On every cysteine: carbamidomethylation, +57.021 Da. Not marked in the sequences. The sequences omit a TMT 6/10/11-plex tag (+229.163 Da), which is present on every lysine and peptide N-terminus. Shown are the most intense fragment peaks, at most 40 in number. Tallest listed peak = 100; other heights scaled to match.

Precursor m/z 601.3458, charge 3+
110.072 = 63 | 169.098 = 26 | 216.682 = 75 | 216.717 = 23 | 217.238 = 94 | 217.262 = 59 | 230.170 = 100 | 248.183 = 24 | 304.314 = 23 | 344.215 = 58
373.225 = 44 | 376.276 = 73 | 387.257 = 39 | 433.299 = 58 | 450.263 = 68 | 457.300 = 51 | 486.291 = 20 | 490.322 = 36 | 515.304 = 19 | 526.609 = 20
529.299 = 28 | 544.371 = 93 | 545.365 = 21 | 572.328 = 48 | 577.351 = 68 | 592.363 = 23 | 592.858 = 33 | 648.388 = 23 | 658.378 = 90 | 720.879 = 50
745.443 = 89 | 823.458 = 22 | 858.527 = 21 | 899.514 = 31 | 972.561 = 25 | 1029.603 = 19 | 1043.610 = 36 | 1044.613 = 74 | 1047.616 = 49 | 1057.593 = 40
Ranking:
1. RLPSTDASPASGGK (firm)
Mass error: +3.1 ppm | Explained intensity: 35% | Bonds covered: 7 of 13 | Observed mass: 1801.016 Da | Residues whose order the peaks leave open: R1-D6, A7-S8
Interpreted peaks:
110.072 = 63 <?> | 169.098 = 26 <?> | 216.682 = 75 <?> | 216.717 = 23 <?> | 217.238 = 94 <?> | 217.262 = 59 <?> | 230.170 = 100 <intact tag> | 248.183 = 24 <?> | 304.314 = 23 <?> | 344.215 = 58 <?>
373.225 = 44 <y6++> | 376.276 = 73 <y1+> | 387.257 = 39 <?> | 433.299 = 58 <y2+> | 450.263 = 68 <b6++> | 457.300 = 51 <?> | 486.291 = 20 <?> | 490.322 = 36 <y3+> | 515.304 = 19 <?> | 526.609 = 20 <?>
529.299 = 28 <b8++> | 544.371 = 93 <?> | 545.365 = 21 <?> | 572.328 = 48 <?> | 577.351 = 68 <y4+> | 592.363 = 23 <?> | 592.858 = 33 <?> | 648.388 = 23 <y5+> | 658.378 = 90 <?> | 720.879 = 50 <?>
745.443 = 89 <y6+> | 823.458 = 22 <?> | 858.527 = 21 <?> | 899.514 = 31 <b6+> | 972.561 = 25 <?> | 1029.603 = 19 <?> | 1043.610 = 36 <?> | 1044.613 = 74 <?> | 1047.616 = 49 <?> | 1057.593 = 40 <b8+>

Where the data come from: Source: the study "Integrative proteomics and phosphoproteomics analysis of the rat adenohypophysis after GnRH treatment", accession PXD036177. The analysed material came from Rattus norvegicus. Conditions of this sample: material: adenohypophysis; multiplexed conditions: negative control and GnRH (gonadorelin) treated. Digest: trypsin. Recorded with HCD fragmentation (instrument: Q Exactive HF).